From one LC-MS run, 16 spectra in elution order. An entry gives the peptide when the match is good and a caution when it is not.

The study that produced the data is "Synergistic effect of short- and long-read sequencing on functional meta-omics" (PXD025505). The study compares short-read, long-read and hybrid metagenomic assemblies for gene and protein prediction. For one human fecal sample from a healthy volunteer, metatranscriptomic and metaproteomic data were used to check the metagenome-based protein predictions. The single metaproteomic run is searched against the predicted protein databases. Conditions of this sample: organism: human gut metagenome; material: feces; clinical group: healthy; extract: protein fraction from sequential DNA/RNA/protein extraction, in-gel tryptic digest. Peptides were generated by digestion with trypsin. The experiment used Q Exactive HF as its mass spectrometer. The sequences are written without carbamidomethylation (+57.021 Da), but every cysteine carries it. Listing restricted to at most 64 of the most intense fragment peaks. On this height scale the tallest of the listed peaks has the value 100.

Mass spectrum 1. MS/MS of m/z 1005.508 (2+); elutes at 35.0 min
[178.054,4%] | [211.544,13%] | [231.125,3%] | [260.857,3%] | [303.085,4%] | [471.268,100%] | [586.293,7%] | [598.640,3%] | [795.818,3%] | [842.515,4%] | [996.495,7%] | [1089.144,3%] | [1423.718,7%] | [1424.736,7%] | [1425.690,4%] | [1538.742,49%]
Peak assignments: 471.27: y4+, 586.29: y5+, 1423.72: b13+, 1538.74: b14+, 996.50: prec-NH3++
Best match: VEGNEVLVTRPNDDPQAR via the M+1 peak, probability 60%

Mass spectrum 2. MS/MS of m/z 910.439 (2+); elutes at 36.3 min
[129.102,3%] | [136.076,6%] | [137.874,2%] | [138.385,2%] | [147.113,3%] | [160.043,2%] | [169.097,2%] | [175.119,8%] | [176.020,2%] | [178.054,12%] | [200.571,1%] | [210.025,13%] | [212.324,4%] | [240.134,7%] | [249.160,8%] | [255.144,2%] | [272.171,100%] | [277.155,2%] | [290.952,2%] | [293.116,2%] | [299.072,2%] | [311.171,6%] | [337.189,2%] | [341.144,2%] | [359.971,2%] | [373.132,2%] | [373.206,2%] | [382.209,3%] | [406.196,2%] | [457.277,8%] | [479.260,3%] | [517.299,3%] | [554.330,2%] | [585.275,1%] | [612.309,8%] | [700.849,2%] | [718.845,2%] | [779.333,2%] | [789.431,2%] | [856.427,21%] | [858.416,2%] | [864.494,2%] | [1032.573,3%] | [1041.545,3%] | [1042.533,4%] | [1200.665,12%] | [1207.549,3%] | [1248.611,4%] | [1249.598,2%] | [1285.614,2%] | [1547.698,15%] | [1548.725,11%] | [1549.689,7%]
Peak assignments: 175.12: y1+, 272.17: y2+, 612.31: y5+, 856.43: y7+, 1041.55: y9+, 277.16: b2+, 406.20: b3+, 1547.70: b13+, 255.14: y2-NH3+, 249.16: a2+, 341.14: int PQD, 373.13: int EEN, 136.08: imm. Y
Best match: IYEENEGKPFPQDPR via the M+1 peak, probability 99%
Bond coverage: 7 of 14; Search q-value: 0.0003; Order not shown by the fragments: I1-Y2, E4-E6, G7-K8, P9-F10, P11-D13

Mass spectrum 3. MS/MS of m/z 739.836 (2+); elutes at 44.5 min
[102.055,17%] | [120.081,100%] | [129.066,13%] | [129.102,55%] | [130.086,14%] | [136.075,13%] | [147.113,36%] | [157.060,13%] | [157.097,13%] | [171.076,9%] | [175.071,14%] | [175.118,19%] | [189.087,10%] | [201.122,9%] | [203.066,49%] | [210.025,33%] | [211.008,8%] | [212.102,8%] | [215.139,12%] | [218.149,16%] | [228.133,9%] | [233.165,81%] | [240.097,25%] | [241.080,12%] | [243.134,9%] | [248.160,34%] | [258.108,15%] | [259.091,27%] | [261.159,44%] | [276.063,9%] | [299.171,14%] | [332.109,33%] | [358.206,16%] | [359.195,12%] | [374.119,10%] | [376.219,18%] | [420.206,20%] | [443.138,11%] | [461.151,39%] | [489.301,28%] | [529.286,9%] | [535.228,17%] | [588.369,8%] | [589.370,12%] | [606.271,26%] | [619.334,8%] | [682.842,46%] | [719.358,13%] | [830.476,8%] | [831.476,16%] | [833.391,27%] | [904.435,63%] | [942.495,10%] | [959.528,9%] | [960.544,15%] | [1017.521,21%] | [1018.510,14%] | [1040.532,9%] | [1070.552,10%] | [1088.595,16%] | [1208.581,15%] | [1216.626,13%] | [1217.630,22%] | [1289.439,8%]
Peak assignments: 147.11: y1+, 218.15: y2+, 420.21: y4+, 606.27: y6+, 719.36: y7+, 833.39: y8+, 904.44: y9+, 1017.52: y10+, 203.07: b2+, 332.11: b3+, 461.15: b4+, 129.10: y1-H2O+, 130.09: y1-NH3+, 201.12: y2-NH3+, 443.14: b4-H2O+, 175.07: a2+, 299.17: int IAN, 374.12: int DEE, 102.06: imm. E
Best match: SDEEIANLADSDAK via the M+1 peak, probability 99%
Bond coverage: 10 of 13; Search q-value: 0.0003; Order not shown by the fragments: S1-D2, A9-D10, S11-D12

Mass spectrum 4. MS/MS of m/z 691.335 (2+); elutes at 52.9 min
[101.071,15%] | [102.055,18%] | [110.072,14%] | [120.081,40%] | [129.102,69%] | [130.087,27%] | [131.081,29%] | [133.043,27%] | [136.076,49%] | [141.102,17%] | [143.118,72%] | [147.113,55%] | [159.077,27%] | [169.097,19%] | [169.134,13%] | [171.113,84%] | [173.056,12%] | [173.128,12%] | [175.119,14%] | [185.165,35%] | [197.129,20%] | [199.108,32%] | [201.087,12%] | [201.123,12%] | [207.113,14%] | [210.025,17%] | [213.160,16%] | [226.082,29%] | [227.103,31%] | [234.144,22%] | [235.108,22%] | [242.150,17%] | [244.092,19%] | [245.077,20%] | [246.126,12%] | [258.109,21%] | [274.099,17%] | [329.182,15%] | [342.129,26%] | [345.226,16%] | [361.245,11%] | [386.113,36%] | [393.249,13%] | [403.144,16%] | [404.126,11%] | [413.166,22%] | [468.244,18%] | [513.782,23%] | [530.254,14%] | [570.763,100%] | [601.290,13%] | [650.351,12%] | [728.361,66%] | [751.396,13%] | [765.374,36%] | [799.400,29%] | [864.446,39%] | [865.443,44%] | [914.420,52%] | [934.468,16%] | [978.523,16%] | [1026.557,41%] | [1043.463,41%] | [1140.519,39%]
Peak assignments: 147.11: y1+, 393.25: y3+, 650.35: y5+, 765.37: y6+, 864.45: y7+, 244.09: b2+, 404.13: b3+, 129.10: y1-H2O+, 130.09: y1-NH3+, 226.08: b2-H2O+, 386.11: b3-H2O+, 102.06: a1+, 101.07: imm. Q, 120.08: imm. F, 133.04: imm. C(cam), 865.44: y7+ iso1
Best match: ENCLVDQEFVK via the M+1 peak, probability 90%
Bond coverage: 7 of 10; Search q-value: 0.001; Order not shown by the fragments: E1-N2, Q7-E8, F9-V10

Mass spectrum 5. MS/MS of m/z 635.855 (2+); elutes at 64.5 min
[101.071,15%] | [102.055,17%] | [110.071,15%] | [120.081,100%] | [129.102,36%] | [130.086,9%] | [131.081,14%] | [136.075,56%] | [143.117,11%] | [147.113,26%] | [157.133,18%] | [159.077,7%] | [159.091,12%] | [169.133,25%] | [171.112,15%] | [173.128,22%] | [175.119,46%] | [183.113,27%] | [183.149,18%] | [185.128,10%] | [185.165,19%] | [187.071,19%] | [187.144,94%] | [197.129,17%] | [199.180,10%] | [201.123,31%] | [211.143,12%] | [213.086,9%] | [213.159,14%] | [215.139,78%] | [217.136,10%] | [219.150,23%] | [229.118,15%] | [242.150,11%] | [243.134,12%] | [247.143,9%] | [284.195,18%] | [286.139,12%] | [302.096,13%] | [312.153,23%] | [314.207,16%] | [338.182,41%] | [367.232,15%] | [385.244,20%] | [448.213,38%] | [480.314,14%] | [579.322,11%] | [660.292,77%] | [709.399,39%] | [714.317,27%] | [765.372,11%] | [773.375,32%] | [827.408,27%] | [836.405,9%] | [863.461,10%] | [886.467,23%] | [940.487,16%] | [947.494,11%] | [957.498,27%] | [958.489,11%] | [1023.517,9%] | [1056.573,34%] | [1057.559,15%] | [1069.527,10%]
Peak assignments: no ion series assigned
Best match: not identified

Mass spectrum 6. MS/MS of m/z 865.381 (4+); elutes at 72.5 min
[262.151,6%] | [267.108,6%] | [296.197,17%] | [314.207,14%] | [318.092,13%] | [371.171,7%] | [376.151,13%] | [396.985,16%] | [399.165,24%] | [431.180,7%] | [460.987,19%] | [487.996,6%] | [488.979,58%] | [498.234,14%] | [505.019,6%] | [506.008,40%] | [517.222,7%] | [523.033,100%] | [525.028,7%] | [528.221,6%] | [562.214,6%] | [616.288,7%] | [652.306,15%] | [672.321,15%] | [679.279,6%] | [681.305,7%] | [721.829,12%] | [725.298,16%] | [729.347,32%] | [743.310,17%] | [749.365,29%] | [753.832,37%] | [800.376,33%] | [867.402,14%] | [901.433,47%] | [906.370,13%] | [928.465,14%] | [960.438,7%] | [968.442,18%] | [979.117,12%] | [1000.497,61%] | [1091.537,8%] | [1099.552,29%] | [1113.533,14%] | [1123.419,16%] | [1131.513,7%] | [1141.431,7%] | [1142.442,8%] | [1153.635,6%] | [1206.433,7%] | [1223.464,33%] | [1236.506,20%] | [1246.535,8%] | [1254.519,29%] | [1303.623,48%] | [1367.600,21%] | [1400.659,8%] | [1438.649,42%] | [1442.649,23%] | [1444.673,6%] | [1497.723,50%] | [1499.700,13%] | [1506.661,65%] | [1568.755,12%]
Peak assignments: 681.31: y5+, 867.40: y7+, 968.44: y8+, 1131.51: y9+, 1246.54: y10+, 1506.66: y12+, 753.83: y12++, 960.44: y16++, 267.11: b2+, 528.22: b4+, 743.31: b6+, 906.37: b7+, 1223.46: b10+, 1442.65: y12-CH4SO+, 721.83: y12-CH4SO++, 725.30: b6-H2O+, 1206.43: b10-NH3+, 1236.51: b21-H2O++, 318.09: int SDD, 376.15: int PYD, 431.18: int SDDI
Best match: EHNFNTYSDDISDSLNVPYDYTSVM[Oxidation]HYSK via the M+1 peak, probability 90%
Bond coverage: 12 of 28; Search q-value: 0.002; Order not shown by the fragments: E1-H2, N3-F4, N5-T6, S8-D10, I11-D13, S14-V17, P18-Y19, S23-V24, M25-K29

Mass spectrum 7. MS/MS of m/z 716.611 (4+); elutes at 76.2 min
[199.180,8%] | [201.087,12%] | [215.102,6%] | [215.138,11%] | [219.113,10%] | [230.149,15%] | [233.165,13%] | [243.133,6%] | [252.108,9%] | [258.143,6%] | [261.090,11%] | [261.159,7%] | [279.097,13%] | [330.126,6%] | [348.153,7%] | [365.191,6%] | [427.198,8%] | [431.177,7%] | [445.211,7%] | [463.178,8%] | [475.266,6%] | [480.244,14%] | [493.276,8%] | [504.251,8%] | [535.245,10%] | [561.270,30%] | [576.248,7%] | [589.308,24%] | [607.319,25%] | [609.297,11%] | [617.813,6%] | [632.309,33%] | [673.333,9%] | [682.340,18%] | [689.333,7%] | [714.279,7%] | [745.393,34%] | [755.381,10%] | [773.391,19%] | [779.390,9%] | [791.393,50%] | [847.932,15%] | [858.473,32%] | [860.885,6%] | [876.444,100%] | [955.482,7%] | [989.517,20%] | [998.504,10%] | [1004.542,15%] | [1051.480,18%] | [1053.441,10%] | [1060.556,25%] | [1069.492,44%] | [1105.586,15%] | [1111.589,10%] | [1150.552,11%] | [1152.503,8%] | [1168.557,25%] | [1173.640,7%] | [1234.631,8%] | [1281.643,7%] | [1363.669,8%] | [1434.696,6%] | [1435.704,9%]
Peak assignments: 480.24: y4+, 779.39: y7+, 876.44: y8+, 1004.54: y9+, 1105.59: y10+, 1234.63: y11+, 617.81: y11++, 1363.67: y12+, 682.34: y12++, 1434.70: y13+, 847.93: y15++, 243.13: b2+, 493.28: b4+, 607.32: b5+, 791.39: b7+, 1069.49: b9+, 535.25: b9++, 1168.56: b10+, 1281.64: b11+, 258.14: y2-H2O+, 673.33: y12-H2O++, 475.27: b4-H2O+, 589.31: b5-H2O+, 773.39: b7-H2O+, 1051.48: b9-H2O+, 1150.55: b10-H2O+, 215.14: a2+, 201.09: int AE, 215.10: int DV, 219.11: int FA, 230.15: int TK, 233.17: int LF-CO, 252.11: int HN, 261.16: int LF, 279.10: int YD, 330.13: int AEE, 348.15: int PSY, 365.19: int IHN, 431.18: int AEET, 463.18: int PSYD, 1435.70: y13+ iso1
Best match: EIIHNPSYDVLFAEETKPGLEGFEK via the M+1 peak, probability 80% or EILHNPSYDVLFAEETKPGLEGFEK via the M+1 peak, probability 20%
Leucine and isoleucine cannot be told apart here.

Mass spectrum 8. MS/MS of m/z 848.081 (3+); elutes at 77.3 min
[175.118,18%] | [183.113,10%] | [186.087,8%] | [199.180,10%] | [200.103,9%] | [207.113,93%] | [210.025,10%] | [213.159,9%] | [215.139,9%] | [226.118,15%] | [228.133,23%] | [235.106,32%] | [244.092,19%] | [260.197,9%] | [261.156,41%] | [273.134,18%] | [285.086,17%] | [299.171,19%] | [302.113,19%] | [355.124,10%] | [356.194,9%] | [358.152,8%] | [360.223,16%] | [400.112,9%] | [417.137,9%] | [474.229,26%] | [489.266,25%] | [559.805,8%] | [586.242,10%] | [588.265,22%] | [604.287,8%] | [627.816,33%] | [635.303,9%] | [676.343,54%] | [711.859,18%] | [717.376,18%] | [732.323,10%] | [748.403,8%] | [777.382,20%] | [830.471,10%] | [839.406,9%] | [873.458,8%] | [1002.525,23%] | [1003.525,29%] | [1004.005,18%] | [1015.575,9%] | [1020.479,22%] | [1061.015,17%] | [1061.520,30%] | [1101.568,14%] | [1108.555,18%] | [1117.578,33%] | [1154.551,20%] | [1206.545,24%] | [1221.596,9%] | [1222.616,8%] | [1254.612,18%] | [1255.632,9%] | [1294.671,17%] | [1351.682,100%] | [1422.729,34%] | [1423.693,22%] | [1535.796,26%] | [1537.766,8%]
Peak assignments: 261.16: y2+, 360.22: y3+, 489.27: y4+, 604.29: y5+, 717.38: y6+, 830.47: y7+, 1117.58: y10+, 1254.61: y11+, 627.82: y11++, 1351.68: y12+, 676.34: y12++, 1422.73: y13+, 711.86: y13++, 1535.80: y14+, 1003.53: y19++, 1061.02: y20++, 235.11: b2+, 873.46: y16-NH3++, 207.11: a2+, 200.10: int AQ, 213.16: int VL, 228.13: int QV, 244.09: int DGA, 299.17: int AQV, 302.11: int WD, 356.19: int GAQV, 417.14: int WDD, 1061.52: y20++ iso1
Best match: AYWDDGAQVLAPHDTAIIDEVNK via the M+1 peak, probability 70% or AYWDDGAQ[Deamidated]VLAPHDTAIIDEVNK, probability 30%
Deamidation and a 13C precursor both add about 1 Da.

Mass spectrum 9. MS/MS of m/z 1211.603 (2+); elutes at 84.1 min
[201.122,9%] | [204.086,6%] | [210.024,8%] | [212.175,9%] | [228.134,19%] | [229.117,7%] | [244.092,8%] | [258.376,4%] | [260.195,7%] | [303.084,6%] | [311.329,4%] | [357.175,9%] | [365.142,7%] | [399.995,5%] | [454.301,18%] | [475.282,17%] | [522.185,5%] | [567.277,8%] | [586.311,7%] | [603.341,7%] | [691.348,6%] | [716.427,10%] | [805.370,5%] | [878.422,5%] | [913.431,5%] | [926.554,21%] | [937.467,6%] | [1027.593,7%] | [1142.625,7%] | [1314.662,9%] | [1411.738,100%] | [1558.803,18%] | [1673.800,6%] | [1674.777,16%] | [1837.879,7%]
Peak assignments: no ion series assigned
Best match: unassigned

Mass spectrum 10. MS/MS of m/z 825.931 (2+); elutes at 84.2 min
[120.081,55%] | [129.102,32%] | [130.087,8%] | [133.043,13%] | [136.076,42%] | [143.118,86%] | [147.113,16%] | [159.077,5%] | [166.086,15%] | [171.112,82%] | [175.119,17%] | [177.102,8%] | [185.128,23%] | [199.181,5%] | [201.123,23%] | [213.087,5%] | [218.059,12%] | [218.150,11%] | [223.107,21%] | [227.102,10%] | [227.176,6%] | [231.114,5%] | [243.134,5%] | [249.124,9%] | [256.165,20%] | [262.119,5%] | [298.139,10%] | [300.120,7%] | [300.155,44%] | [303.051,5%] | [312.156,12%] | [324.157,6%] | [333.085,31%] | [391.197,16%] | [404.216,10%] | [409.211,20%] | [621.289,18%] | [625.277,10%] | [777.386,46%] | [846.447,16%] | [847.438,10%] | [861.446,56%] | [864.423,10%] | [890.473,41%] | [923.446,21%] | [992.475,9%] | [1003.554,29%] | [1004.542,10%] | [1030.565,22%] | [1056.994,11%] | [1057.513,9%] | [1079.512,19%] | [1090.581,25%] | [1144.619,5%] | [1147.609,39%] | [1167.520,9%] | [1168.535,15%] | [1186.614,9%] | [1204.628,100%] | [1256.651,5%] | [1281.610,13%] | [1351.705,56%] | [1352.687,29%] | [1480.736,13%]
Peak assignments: 166.09: y1+, 223.11: y2+, 324.16: y3+, 621.29: y6+, 777.39: y7+, 890.47: y8+, 1003.55: y9+, 1090.58: y10+, 1147.61: y11+, 1204.63: y12+, 1351.71: y13+, 1480.74: y14+, 171.11: b2+, 300.16: b3+, 1030.57: b10+, 1256.65: b12+, 1186.61: y12-H2O+, 143.12: a2+, 159.08: int TG, 199.18: int LI-CO, 201.12: int SL, 227.10: int PE, 227.18: int LI, 243.13: int LE, 262.12: int FGG, 298.14: int PEA, 120.08: imm. F
Best match: GLEFGGSLIRPEATGF, probability 99%
Bond coverage: 13 of 15; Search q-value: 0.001; Specificity: one end was not made by the enzyme; Order not shown by the fragments: G1-L2, P11-E12

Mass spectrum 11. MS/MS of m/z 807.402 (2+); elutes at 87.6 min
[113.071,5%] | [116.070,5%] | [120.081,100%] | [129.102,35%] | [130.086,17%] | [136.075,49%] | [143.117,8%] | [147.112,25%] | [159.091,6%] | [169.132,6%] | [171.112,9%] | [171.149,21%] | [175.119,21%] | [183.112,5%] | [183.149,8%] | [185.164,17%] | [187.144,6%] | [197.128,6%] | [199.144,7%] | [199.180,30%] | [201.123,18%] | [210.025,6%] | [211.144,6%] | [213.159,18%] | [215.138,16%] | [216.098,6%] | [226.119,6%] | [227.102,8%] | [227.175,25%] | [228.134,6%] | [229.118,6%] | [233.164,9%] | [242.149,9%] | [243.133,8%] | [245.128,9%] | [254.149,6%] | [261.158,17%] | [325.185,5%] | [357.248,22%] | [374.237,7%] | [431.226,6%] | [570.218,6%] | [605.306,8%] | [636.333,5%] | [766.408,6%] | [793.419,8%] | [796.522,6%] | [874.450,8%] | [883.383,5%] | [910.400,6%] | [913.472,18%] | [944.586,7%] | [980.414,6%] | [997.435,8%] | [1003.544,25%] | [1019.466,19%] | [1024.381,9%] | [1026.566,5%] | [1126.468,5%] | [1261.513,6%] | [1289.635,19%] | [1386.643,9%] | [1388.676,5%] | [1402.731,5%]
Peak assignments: 175.12: y1+, 605.31: y5+, 883.38: y7+, 997.44: y8+, 1126.47: y9+, 1386.64: y11+, 227.18: b2+, 374.24: b3+, 980.41: y8-NH3+, 199.18: a2+, 120.08: imm. F, 136.08: imm. Y
Best match: IIFLENYDMDLAR via the M+1 peak, probability 80%

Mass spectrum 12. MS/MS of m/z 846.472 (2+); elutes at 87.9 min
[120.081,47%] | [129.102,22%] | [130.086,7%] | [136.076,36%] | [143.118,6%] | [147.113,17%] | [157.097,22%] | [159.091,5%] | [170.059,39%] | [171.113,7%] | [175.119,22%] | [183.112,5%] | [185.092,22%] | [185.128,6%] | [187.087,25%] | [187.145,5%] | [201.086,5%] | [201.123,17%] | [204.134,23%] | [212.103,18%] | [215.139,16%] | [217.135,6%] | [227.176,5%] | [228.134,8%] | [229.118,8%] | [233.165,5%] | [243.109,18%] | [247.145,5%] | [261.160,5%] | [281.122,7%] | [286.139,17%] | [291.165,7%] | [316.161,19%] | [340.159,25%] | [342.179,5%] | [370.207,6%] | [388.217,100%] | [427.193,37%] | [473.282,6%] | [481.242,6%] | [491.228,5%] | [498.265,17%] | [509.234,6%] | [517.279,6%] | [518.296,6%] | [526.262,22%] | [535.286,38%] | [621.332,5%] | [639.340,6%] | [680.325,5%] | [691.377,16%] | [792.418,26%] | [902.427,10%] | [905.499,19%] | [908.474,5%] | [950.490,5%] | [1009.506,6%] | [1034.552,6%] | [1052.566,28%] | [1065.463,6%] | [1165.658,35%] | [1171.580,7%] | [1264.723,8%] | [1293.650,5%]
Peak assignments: 147.11: y1+, 204.13: y2+, 291.17: y3+, 388.22: y4+, 535.29: y5+, 691.38: y7+, 792.42: y8+, 905.50: y9+, 1052.57: y10+, 1165.66: y11+, 1264.72: y12+, 185.09: b2+, 427.19: b4+, 526.26: b5+, 639.34: b6+, 129.10: y1-H2O+, 130.09: y1-NH3+, 370.21: y4-H2O+, 517.28: y5-H2O+, 1034.55: y10-H2O+, 281.12: b3-H2O+, 509.23: b5-NH3+, 621.33: b6-H2O+, 157.10: a2+, 498.27: a5+, 187.15: int LT-CO, 212.10: int PN, 215.14: int LT, 228.13: int QV, 233.17: int LF-CO, 243.11: int NQ, 247.15: int VF, 261.16: int LF, 340.16: int PNQ, 342.18: int NQV, 120.08: imm. F
Best match: SPNQVLFLTGVFPSGK via the M+1 peak, probability 90%
Bond coverage: 12 of 15; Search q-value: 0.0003; Order not shown by the fragments: S1-P2, N3-Q4, G10-V11

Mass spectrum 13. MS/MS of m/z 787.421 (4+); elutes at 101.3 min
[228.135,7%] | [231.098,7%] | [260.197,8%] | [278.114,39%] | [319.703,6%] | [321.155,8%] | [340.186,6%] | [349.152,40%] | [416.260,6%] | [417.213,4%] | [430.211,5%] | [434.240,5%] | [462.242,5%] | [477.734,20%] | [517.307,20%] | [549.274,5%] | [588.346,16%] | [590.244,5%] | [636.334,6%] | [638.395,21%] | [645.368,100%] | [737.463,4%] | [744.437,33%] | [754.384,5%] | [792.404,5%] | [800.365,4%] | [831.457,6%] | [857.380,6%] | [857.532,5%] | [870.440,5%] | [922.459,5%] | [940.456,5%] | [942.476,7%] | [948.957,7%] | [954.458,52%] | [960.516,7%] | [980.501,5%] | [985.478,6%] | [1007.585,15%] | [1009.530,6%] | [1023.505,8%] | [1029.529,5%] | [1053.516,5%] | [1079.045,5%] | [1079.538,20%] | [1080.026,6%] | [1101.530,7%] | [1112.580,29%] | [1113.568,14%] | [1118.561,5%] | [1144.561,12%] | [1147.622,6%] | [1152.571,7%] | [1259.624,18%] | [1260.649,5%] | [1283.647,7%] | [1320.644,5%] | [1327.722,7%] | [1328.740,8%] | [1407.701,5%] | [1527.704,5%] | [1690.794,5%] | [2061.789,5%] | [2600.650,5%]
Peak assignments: 416.26: y4+, 517.31: y5+, 588.35: y6+, 645.37: y7+, 744.44: y8+, 857.53: y9+, 1327.72: y13+, 231.10: b2+, 800.37: b7+, 1283.65: b12+, 1079.05: b19++, 1144.56: b20++, 1053.52: b10-H2O+, 1152.57: b11-H2O+, 228.14: int VGA, 340.19: int PEI, 1079.54: b19++ iso1
Best match: TEPYTHALASVINEYKPEIMLVGATAIGR via the M+2 peak, probability 85%
Bond coverage: 11 of 28; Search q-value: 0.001; Order not shown by the fragments: T1-E2, P3-A7, L8-I12, N13-K16, P17-I19, A26-R29

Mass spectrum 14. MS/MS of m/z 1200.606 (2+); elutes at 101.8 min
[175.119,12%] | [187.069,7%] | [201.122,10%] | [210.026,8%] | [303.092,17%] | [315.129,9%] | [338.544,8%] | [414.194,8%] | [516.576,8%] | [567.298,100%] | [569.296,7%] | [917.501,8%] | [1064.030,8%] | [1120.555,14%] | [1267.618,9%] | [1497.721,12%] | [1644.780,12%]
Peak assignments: 175.12: y1+, 567.30: y5+, 1120.56: y10+, 1267.62: y11+, 1497.72: y13+, 1644.78: y14+, 315.13: b3+, 414.19: b4+
Best match: ANEVVEIFTEFPELVDPHTGR via the M+1 peak, probability 90%
Bond coverage: 8 of 20; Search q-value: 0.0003; Order not shown by the fragments: A1-E3, V5-I7, T9-E10, P12-D16, P17-G20

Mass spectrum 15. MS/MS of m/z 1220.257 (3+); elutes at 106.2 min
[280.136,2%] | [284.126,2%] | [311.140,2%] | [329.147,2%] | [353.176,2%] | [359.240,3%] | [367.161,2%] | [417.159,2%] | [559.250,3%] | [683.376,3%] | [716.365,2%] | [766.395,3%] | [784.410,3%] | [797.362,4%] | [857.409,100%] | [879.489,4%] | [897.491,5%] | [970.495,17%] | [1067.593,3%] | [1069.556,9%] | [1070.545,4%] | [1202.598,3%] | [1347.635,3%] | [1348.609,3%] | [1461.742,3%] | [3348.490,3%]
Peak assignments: 359.24: y3+, 857.41: y8+, 970.50: y9+, 1069.56: y10+, 1347.64: y12+, 329.15: b3+, 683.38: b7+, 784.41: b8+, 897.49: b9+, 1067.59: b11+, 311.14: b3-H2O+, 766.40: b8-H2O+, 879.49: b9-H2O+
Best match: EAQALGITLIGIADTNCDPDELDYVIPGNDDAIR via the M+1 peak, probability 70% or EAQALGITLIGIADTN[Deamidated]CDPDELDYVIPGNDDAIR, probability 20%
Deamidation and a 13C precursor both add about 1 Da.

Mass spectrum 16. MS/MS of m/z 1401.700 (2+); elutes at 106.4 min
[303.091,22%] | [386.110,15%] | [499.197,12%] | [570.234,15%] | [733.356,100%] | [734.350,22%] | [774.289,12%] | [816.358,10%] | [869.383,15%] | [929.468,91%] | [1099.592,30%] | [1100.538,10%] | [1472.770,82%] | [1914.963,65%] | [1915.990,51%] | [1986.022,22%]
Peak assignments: 733.36: y7+, 929.47: y9+, 1099.59: y11+, 1472.77: y14+, 1986.02: y19+, 816.36: b8+, 386.11: b4-H2O+, 499.20: b5-H2O+, 570.23: b6-H2O+, 869.38: b9-H2O+
Best match: EGGCLADIAPTMLPYIGLPVPAEMTGK via the M+1 peak, probability 60%